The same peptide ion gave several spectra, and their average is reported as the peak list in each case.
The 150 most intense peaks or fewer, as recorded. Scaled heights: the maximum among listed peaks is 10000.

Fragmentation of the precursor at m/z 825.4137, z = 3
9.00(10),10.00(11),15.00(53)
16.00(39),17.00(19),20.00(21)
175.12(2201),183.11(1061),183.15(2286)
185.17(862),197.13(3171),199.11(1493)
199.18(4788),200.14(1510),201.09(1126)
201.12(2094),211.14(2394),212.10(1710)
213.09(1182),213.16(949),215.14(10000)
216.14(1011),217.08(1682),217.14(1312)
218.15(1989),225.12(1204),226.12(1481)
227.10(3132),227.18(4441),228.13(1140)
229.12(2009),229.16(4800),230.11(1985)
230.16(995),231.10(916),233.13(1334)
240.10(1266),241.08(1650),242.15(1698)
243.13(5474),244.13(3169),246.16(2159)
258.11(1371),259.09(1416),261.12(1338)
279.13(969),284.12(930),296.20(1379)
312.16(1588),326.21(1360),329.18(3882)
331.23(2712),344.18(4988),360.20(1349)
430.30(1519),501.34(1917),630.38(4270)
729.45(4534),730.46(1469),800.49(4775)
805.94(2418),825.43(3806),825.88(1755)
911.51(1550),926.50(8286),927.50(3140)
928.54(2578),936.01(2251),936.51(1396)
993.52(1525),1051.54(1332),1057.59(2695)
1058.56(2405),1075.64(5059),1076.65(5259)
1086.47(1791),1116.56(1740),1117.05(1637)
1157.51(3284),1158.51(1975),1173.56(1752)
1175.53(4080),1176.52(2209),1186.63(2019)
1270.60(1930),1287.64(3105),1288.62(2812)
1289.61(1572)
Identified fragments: 200.14 y(2)-H2O, 201.12 y(2)-NH3, 215.14 a(2), 216.14 a(2) M+1, 218.15 y(2), 225.12 b(2)-H2O, 243.13 b(2), 331.23 y(3), 430.30 y(4), 501.34 y(5), 630.38 y(6), 729.45 y(7), 730.46 y(7) M+1, 800.49 y(8), 911.51 y(9)-NH3, 928.54 y(9), 936.01 y(17)++, 936.51 y(17)++ M+1, 993.52 y(18)++, 1057.59 y(10), 1086.47 b(9)-H2O, 1116.56 y(20)++, 1117.05 y(20)++ M+1, 1157.51 b(10)-H2O, 1158.51 b(10)-H2O M+1, 1175.53 b(10), 1176.52 b(10) M+1, 1186.63 y(11), 1270.60 b(11)-H2O, 1288.62 b(11), 1289.61 b(11) M+1
Proposed peptides:
1) ELMDN(+0.98)MRNVALEEQAVEAVLAK [0.85]
2) ELMDNMRN(+0.98)VALEEQAVEAVLAK [0.15]
Formula: C104H176N28O37S2; Theoretical neutral mass: 2473.2193 Da; Bonds covered: 14 of 21; Source protein: Trigger factor (tig, P0A850)

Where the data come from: Sample origin: Escherichia coli. Ions fragmented via HCD.